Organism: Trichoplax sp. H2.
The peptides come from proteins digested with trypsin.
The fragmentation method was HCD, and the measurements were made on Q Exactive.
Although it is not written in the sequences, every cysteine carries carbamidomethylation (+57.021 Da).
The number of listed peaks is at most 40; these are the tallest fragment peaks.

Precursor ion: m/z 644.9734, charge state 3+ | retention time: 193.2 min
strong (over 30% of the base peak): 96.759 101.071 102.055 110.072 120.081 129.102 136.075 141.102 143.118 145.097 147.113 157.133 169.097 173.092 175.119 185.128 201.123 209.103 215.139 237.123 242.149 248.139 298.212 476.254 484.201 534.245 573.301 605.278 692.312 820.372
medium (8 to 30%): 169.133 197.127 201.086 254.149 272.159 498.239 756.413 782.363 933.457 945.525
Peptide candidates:
1. EGIDSLNAAELQSACQAR (confidence 90%)
Molecular formula: C77H129N25O31S
Precursor error: -1.2 ppm
Matched intensity: 29%
Bonds covered: 6 of 17
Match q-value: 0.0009
Protein: Mitochondrial proton/calcium exchanger protein (TRIADDRAFT_60795, B3S8Z2)
Measured neutral mass: 1931.898 Da
Interpreted peaks:
- imm(Q), 101.071
- a1, 102.055
- y1, 175.119
- a3, 272.159
- b5-H2O, 484.201
- y4, 534.245
- y5, 605.278
- y6, 692.312
- b8-H2O, 782.363
- y7, 820.372
- y8, 933.457